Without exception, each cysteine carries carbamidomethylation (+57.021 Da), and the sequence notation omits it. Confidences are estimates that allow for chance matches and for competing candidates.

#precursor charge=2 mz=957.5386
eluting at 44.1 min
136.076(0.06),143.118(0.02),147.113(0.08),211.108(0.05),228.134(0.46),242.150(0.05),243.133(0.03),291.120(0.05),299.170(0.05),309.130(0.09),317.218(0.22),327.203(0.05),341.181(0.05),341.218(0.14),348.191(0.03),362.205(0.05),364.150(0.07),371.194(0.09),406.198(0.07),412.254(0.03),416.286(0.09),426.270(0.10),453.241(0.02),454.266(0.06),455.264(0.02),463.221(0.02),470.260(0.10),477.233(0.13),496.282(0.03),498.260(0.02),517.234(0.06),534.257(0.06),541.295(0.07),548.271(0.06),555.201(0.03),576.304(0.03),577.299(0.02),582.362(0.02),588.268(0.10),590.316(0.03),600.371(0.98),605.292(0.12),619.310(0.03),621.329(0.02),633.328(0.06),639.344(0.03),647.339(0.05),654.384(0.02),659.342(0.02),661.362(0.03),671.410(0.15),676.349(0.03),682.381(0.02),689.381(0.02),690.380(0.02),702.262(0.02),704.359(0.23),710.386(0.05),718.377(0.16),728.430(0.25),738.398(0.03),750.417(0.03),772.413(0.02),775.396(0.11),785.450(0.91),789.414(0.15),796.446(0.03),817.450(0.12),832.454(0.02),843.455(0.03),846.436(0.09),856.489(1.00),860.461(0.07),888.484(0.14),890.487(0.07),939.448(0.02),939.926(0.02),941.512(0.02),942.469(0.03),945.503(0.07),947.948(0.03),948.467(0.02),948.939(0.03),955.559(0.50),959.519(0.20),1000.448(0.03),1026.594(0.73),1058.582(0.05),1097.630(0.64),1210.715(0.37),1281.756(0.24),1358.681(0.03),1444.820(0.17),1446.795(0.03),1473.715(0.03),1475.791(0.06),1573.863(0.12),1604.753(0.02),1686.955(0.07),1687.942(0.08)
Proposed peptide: VQIEYALAAVAGGAPSVGIK - 99%
Mods: none
Theoretical neutral mass: 1913.0622 Da
Explained intensity: 77%
Protein match: Proteasome subunit alpha type-2 (PSMA2, P25787)
Position in protein: 20-39
Protein's organism: Homo sapiens
Residues whose order the peaks leave open: V1-Q2, P15-S16, G18-I19
Interpreted peaks: 136.076 = Y immonium, 147.113 = y1, 211.108 = b2-NH3, 228.134 = b2, 242.150 = int(QI), 243.133 = int(IE), 299.170 = int(AVAG), 317.218 = y3, 327.203 = int(ALAA), 341.181 = int(PSVG), 341.218 = b3, 348.191 = int(YAL), 364.150 = int(EYA), 371.194 = int(QIE), 406.198 = int(IEY), 416.286 = y4, 454.266 = int(PSVGI), 470.260 = b4, 477.233 = int(IEYA), 534.257 = int(QIEY), 582.362 = y6-H2O, 600.371 = y6, 633.328 = b5, 654.384 = y7-NH3, 671.410 = y7, 704.359 = b6, 728.430 = y8, 785.450 = y9, 817.450 = b7, 856.489 = y10, 888.484 = b8, 941.512 = b9-H2O, 955.559 = y11, 959.519 = b9, 1026.594 = y12, 1058.582 = b10, 1097.630 = y13, 1210.715 = y14, 1281.756 = y15, 1444.820 = y16, 1573.863 = y17, 1686.955 = y18

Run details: This one is from Homo sapiens. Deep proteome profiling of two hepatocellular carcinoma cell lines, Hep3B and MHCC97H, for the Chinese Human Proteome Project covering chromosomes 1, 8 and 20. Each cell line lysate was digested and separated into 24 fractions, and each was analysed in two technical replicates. Sample conditions: run type: fraction series; strain: Hep3B; material: cells; health: hepatocellular carcinoma; method: Q Exactive, data-dependent LC-MS/MS; fraction: fraction 17. Precursor fragmentation: HCD.